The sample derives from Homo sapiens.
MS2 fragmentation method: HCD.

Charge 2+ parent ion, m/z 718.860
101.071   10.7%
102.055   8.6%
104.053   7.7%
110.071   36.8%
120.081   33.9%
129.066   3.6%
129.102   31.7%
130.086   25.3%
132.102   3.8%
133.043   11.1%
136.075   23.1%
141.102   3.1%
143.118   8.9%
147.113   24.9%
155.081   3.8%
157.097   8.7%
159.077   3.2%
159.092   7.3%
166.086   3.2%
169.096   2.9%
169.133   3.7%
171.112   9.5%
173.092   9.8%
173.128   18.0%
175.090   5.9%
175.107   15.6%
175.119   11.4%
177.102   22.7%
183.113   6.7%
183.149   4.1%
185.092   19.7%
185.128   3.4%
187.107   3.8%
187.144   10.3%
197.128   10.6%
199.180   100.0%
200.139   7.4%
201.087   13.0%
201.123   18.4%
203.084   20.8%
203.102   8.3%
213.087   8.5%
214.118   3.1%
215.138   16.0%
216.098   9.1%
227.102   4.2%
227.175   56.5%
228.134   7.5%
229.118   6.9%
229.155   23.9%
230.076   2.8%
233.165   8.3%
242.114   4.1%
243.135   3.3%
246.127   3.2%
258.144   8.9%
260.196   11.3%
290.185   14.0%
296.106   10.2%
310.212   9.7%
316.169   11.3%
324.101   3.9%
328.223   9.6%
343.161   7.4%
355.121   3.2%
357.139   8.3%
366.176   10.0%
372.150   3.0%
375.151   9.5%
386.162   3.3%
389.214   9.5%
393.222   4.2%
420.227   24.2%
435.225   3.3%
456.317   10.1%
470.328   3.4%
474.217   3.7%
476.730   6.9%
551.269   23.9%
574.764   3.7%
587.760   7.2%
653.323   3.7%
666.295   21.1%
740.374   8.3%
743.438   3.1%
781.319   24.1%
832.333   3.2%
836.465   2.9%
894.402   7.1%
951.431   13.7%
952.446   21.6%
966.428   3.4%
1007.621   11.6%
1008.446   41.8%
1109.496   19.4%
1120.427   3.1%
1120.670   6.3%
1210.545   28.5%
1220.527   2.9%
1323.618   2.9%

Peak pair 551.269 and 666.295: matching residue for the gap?
With a residue mass of 115.027, aspartate (D) matches the gap of 115.026.

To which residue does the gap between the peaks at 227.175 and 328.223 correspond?
The step is 101.048; threonine (T) has residue mass 101.048 and matches it.

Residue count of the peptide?
Number of residues: 13.

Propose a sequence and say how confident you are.
ILTTGGIDDMC[Carbamidomethyl]LK
Estimated confidence: 99%

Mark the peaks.
199.18 a2
227.18 b2
1008.45 y9
129.10 y1-H2O
1210.55 y11
130.09 y1-NH3
147.11 y1
420.23 y3
781.32 y6
551.27 y4
666.30 y5
1109.50 y10
951.43 y8
260.20 y2
133.04 imm. C(cam)
310.21 b3-H2O
328.22 b3
216.10 int TGG
104.05 imm. M
228.13 int GGI
343.16 int GGID
894.40 y7
1323.62 y12